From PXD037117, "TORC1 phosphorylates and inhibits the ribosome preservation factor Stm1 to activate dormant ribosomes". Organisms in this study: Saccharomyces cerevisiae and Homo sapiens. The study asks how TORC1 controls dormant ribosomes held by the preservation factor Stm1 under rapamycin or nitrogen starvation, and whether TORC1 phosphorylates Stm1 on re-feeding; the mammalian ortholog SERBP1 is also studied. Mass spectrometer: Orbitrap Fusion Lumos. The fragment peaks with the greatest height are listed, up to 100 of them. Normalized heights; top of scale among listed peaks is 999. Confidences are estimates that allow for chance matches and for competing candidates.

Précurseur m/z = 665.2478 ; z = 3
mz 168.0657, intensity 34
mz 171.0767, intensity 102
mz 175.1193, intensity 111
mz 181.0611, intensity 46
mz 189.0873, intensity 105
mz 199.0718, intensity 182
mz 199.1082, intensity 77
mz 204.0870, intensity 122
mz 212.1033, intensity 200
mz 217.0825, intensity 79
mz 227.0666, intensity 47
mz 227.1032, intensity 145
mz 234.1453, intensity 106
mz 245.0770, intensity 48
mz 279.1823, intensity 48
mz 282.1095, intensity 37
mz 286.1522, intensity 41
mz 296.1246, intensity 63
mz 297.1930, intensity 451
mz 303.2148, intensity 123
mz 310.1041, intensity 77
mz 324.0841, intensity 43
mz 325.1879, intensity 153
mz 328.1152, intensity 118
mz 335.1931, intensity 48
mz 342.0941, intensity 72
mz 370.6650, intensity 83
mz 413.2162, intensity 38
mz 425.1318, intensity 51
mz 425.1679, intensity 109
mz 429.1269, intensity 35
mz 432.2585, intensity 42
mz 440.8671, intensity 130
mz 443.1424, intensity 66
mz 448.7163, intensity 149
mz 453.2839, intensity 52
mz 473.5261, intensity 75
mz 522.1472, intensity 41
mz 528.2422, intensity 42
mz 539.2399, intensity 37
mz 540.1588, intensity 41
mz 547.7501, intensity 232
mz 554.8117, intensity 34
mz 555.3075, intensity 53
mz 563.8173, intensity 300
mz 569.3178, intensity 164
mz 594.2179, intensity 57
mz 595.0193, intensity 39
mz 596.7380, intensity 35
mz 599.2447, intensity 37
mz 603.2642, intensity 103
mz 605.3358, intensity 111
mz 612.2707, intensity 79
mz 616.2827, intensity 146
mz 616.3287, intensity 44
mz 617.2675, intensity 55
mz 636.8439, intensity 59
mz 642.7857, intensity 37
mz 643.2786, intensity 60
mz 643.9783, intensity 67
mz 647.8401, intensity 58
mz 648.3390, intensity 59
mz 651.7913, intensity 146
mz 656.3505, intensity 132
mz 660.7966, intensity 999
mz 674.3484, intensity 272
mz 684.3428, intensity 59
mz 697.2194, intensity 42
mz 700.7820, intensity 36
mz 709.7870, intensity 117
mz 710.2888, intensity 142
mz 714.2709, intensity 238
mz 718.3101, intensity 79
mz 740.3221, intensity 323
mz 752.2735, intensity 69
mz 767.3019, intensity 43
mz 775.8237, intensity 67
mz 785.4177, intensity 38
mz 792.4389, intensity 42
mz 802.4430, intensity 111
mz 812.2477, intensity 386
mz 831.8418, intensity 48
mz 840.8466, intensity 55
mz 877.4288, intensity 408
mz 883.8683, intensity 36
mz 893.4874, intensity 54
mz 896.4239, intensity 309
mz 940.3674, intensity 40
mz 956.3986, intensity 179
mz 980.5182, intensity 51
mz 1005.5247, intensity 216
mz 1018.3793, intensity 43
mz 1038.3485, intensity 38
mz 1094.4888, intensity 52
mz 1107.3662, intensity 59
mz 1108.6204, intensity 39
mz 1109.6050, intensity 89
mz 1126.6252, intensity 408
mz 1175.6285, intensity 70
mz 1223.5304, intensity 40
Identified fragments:
175.12 → y1+
189.09 → a2+
199.07 → b2-H2O+
217.08 → b2+
303.21 → y2+
328.12 → b3-H2O+
432.26 → y3+
443.14 → b4-H2O+
448.72 → y7++
547.75 → y9-H3PO4++
569.32 → y4+
594.22 → PDDHE internal
596.74 → y9++
612.27 → y10-H3PO4++
660.80 → y11-H3PO4++
684.34 → y5+
700.78 → y11-H2O++
709.79 → y11++
710.29 → y11++ 13C
718.31 → y12-H3PO4++
767.30 → y12++
775.82 → y13-H3PO4++
883.87 → y15-H3PO4++
896.42 → y7+
1094.49 → y9-H3PO4+
1223.53 → y10-H3PO4+
Proposed sequence: ESEDDPES(+79.97)EPDDHEKR
Confidence: firm
Modified residues: phosphorylation on S8; Molecular formula: C75H113N22O40P; Precursor error: -0.3 ppm; Explained intensity: 32%; Cleavages seen: 10 of 15; Residues the ladder does not order: E1-S2, E3-D4, P6-E7, S8-E9, P10-D11